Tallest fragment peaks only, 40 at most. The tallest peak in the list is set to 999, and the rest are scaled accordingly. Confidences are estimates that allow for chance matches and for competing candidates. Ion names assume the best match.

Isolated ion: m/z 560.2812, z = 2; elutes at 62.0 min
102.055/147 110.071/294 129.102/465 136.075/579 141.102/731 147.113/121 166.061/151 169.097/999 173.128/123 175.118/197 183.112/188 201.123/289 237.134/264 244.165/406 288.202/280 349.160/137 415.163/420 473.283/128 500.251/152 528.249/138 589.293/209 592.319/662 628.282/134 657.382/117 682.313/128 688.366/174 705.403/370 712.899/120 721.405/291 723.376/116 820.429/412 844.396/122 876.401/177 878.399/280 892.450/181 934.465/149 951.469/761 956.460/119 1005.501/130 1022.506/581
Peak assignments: b2 169.097; y8 951.469; a2 141.102; y5 592.319; y9 1022.506; y1-H2O 129.102; b4 415.163; y7 820.429; y2 244.165; y6 705.403; imm H 110.071; b8 876.401; a5 500.251; b5 528.249; internal PNH 349.160; y1 147.113
Peptide matches: {"PAMDLPNHPK": "confident"}
Modifications: none
Formula: C49H78N14O14S
Calculated monoisotopic mass: 1118.5543 Da
Precursor mass error: -5.7 ppm
Intensity explained: 60%
Order not shown by the fragments: P6-H8

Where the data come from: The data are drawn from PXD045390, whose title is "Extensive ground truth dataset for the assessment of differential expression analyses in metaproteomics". A ground-truth metaproteomics dataset built to benchmark statistical methods for differential protein abundance. Six microbes were grown in biological quadruplicate under one or two conditions (temperature, light, medium, or closely related strains) and their peptides were mixed at defined ratios into three background matrices (mouse feces, sterile corn root, gnotobiotic mouse feces), giving 13 mixes of different complexity in quadruplicate; pure cultures were also measured. Protease for the digest: trypsin. Fragmentation was carried out by HCD, with Orbitrap Exploris 480 as the instrument.